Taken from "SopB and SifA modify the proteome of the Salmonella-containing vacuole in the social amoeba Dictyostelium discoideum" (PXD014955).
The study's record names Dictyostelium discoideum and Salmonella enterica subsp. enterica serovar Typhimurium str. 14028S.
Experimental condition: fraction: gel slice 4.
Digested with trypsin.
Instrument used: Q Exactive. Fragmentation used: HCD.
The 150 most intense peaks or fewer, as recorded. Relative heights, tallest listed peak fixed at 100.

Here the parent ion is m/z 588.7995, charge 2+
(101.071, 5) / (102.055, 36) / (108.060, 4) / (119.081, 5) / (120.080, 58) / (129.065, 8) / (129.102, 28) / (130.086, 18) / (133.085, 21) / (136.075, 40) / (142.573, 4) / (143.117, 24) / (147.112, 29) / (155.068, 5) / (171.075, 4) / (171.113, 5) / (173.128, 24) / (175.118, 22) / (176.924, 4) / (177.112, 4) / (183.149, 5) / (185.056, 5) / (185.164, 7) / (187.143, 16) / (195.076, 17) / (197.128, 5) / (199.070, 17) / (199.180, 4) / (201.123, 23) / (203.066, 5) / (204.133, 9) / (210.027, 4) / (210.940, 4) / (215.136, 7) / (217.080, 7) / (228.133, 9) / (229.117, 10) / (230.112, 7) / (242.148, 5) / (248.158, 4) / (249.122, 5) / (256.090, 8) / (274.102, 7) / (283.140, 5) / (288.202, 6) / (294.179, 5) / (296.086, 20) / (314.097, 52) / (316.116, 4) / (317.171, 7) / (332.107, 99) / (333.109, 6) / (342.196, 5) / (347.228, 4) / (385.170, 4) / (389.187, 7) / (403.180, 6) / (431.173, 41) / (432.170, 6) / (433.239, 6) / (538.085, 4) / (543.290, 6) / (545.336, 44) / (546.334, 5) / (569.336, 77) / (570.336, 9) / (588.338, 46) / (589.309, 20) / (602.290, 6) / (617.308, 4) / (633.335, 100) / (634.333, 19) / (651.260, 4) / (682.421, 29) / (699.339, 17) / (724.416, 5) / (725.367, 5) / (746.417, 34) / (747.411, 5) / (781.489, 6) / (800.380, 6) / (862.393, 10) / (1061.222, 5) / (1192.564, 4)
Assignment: (+27.99)-SSEVIPTM(+15.99)IR
Estimated confidence: moderate, 75%
Close rivals: SS(+27.99)EVIPTM(+15.99)IR [very low, 5%]; S(+27.99)SEVIPTM(+15.99)IR [very low, 5%]
The doubt is over which residue is modified.
From protein: Alkyldihydroxyacetonephosphate synthase (eapA, O96759); Location: 343-352; Protein's organism: Dictyostelium discoideum; Observed mass: 1175.584 Da
Fragment ions (top candidate): {"633.34": "y5", "332.11": "b3", "569.34": "y5-64", "314.10": "b3-18", "431.17": "b4", "102.06": "imm E", "746.42": "y6", "682.42": "y6-64", "175.12": "y1", "634.33": "y5 13C", "570.34": "y5-64 13C", "317.17": "y5(2+)", "333.11": "b3 13C", "781.49": "y7-64", "288.20": "y2", "403.18": "a4", "203.07": "b2", "185.06": "b2-18"}